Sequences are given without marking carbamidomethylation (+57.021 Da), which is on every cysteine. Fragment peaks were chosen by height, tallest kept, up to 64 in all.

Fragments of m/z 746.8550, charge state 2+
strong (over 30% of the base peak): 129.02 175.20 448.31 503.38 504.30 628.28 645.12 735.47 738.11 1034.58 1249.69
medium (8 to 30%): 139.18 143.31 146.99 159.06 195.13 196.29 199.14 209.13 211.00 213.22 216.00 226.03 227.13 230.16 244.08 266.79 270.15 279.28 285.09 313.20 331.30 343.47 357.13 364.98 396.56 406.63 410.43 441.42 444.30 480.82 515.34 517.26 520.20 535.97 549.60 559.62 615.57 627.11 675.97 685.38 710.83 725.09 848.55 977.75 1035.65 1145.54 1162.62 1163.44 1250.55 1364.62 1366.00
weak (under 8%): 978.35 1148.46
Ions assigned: 175.20 y1, 448.31 y4, 735.47 y6, 848.55 y7, 1034.58 y9, 1162.62 y10, 1249.69 y11, 1364.62 y12, 244.08 b2, 331.30 b3, 227.13 b2-17, 313.20 b3-18, 738.11 precursor-18^2, 159.06 W immonium, 1035.65 y9 iso1, 1163.44 y10 iso1, 1250.55 y11 iso1
Assignment: KDSQGEIWTGTDR
Confidence: 50%
Lower-ranked matches: KDSQGELWTGTDR [50%]
The I/L forms fit the peaks equally well.
Neutral mass: 1491.695 Da

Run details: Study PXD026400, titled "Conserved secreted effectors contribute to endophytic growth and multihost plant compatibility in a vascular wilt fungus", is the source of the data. organism=Fusarium oxysporum f. sp. lycopersici 4287. Sample conditions: strain: 4287; extract: secreted proteins, 3 kDa cutoff concentrate, in-gel trypsin digest. The protein sample was treated with trypsin for digestion. The data come from LTQ Orbitrap Elite. Expect fragment mass errors of up to 0.5 m/z.